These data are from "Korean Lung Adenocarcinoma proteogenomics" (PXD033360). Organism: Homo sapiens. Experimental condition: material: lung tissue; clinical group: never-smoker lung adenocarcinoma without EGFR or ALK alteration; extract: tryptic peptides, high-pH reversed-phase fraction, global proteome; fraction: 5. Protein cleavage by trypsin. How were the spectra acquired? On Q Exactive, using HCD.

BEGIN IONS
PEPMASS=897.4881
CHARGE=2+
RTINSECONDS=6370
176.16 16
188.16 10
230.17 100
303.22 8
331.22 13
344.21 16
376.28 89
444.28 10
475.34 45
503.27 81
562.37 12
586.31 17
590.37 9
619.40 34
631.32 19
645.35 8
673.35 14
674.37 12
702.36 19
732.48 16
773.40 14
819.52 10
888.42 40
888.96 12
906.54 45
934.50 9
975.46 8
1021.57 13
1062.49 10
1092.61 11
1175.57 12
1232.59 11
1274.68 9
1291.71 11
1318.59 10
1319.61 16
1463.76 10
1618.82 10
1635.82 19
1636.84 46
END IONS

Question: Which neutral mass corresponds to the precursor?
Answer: 1792.962 Da. Working: subtract the proton mass 1.00728 from the m/z, then multiply by 2.

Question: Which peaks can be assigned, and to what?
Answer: y1+ 376.28, y2+ 475.34, y3+ 562.37, y4+ 619.40, y5+ 732.48, y6+ 819.52, y7+ 906.54, y8+ 1021.57, y9+ 1092.61, y11+ 1291.71, y13+ 1463.76, b1+ 331.22, b3+ 503.27, b4+ 631.32, b5+ 702.36, b6+ 773.40, b7+ 888.42, b8+ 975.46, b9+ 1062.49, b10+ 1175.57, b11+ 1232.59, y11-NH3+ 1274.68, a1+ 303.22, a5+ 674.37, intact tag 230.17

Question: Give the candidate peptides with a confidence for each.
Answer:
1. [+229.1629]-TGDQAADSSLGSVK[+229.1629] 99%

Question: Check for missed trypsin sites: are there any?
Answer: Missed sites: 0.

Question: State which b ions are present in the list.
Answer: b1, b3, b4, b5, b6, b7, b8, b9, b10 and b11.